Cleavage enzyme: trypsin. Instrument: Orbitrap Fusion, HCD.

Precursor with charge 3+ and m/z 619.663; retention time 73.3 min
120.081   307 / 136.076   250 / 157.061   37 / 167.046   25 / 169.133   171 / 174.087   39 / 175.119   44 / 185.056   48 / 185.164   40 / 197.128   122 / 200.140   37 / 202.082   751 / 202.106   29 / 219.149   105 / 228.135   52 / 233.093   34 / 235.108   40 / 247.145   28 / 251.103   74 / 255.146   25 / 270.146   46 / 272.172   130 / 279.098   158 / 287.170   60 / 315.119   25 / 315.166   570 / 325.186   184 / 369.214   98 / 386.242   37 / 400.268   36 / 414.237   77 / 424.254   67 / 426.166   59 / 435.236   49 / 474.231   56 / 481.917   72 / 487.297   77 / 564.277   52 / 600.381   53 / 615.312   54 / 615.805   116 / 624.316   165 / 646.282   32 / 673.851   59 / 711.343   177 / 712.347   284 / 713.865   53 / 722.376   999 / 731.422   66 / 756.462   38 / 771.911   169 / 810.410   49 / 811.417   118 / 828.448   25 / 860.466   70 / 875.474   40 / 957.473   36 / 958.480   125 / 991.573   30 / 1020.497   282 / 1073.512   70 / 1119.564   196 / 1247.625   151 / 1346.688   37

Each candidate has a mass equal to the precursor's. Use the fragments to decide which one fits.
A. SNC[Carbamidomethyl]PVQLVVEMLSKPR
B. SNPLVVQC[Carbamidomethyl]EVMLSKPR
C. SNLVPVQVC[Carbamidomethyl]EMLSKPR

The peptide is SNLVPVQVC[Carbamidomethyl]EMLSKPR (C). The b and y ions that match come to 9 for A, 13 for B and 19 for C.

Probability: 0.99
Fragment assignments: 169.133 internal-VP-CO, 174.087 a2, 175.119 y1, 185.056 b2-NH3, 197.128 internal-VP, 200.140 internal-NL-CO, 202.082 b2, 228.135 internal-NL, 255.146 y2-NH3, 272.172 y2, 287.170 a3, 315.166 b3, 325.186 internal-PVQ, 386.242 a4, 400.268 y3, 414.237 b4, 424.254 internal-NLVP, 487.297 y4, 600.381 y5, 615.312 y10-H2O²⁺, 615.805 y10-NH3²⁺, 624.316 y10²⁺, 673.851 y11²⁺, 713.865 y12-NH3²⁺, 722.376 y12²⁺, 731.422 y6, 771.911 y13²⁺, 828.448 y14²⁺, 860.466 y7, 1020.497 y8, 1119.564 y9, 1247.625 y10, 1346.688 y11